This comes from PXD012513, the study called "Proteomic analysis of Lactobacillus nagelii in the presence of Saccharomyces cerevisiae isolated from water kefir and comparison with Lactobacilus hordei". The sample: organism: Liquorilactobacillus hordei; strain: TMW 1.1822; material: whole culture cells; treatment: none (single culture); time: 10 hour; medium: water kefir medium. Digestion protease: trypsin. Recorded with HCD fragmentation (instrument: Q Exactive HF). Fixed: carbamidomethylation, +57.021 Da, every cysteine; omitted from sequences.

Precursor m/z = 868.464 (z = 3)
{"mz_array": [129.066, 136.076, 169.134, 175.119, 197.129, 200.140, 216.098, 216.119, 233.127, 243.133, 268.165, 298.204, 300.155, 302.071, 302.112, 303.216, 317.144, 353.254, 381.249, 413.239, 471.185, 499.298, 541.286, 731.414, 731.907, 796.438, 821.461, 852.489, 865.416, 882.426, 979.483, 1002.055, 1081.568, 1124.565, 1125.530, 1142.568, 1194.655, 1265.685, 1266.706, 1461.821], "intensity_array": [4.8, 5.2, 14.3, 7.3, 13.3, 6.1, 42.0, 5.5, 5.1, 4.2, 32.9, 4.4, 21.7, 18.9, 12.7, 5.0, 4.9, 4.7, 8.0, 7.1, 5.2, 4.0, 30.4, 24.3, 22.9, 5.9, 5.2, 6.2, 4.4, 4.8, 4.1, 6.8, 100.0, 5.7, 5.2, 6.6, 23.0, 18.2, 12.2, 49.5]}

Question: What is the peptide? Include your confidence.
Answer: TNTNGIDALLEPVALPYFELEKR
Estimated probability: 0.99

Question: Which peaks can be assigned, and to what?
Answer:
mz,ion
175.119,y1
303.216,y2
821.461,y6
1081.568,y8
541.286,y8 2+
1194.655,y9
1265.685,y10
1461.821,y12
731.414,y12 2+
852.489,y14 2+
1002.055,y17 2+
216.098,b2
317.144,b3
1142.568,b11
471.185,b5-NH3
882.426,b9-H2O
1124.565,b11-H2O
1125.530,b11-NH3
169.134,int. PV-CO
197.129,int. PV
243.133,int. LE
268.165,int. PVA
300.155,int. IDA
381.249,int. PVAL
413.239,int. IDAL
136.076,immonium Y

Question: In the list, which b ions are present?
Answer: b2, b3 and b11.